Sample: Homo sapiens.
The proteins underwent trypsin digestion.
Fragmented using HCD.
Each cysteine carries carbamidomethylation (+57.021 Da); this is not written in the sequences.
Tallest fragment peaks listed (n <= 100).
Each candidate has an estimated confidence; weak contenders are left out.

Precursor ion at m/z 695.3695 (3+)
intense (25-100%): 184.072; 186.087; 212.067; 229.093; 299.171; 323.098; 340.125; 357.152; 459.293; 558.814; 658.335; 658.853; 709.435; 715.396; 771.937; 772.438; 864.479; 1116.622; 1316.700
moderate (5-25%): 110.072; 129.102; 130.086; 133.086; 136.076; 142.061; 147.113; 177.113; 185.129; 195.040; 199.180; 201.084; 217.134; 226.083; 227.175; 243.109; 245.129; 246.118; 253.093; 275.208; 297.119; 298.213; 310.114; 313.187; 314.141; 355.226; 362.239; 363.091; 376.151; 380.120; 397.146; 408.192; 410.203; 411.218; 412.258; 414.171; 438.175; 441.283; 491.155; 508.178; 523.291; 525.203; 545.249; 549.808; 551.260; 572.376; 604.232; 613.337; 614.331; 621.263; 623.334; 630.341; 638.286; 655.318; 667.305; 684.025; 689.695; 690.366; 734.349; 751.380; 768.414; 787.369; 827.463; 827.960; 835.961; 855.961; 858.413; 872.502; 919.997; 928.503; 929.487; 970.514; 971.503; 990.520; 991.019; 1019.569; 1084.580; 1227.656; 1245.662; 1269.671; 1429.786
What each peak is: {"110.072": "immonium H", "129.102": "y1-H2O", "130.086": "y1-NH3", "136.076": "immonium Y", "147.113": "y1", "185.129": "internal IA", "186.087": "internal QG", "199.180": "internal LI-CO", "212.067": "b2-NH3", "217.134": "internal PF-CO", "227.175": "internal LI", "229.093": "b2", "243.109": "internal NQ", "245.129": "internal PF", "275.208": "y2", "298.213": "internal LIA", "299.171": "internal GQL", "313.187": "internal PSK", "340.125": "b3-NH3", "357.152": "b3", "362.239": "y3", "397.146": "b4-NH3", "408.192": "internal PFY", "412.258": "internal GQLI", "414.171": "b4", "441.283": "y4-H2O", "459.293": "y4", "525.203": "b5-NH3", "545.249": "internal PFYH", "549.808": "y9-H2O++", "558.814": "y9++", "572.376": "y5", "614.331": "y10-H2O++", "623.334": "y10++", "638.286": "b6-NH3", "655.318": "b6", "658.335": "internal PFYHL", "658.853": "y11++", "689.695": "precursor-NH3+++", "709.435": "y6", "715.396": "y12++", "751.380": "b7-NH3", "771.937": "y13++", "772.438": "y13++ 13C", "835.961": "y14++", "855.961": "y15-NH3++", "864.479": "y15++", "872.502": "y7", "919.997": "y16-NH3++", "928.503": "y16++", "1019.569": "y8", "1116.622": "y9", "1227.656": "y10-H2O", "1245.662": "y10", "1316.700": "y11", "1429.786": "y12"}
Top candidate: NNQGQLIAEPFYHLPSKK (very strong, 99%)
Theoretical neutral mass: 2083.0851 Da; Matched intensity: 72%; Bonds covered: 16 of 17; Protein: Protein polybromo-1 (PBRM1, Q86U86); Protein positions: 398-415; Species: Homo sapiens; Observed mass: 2083.087 Da; Residues the ladder does not order: none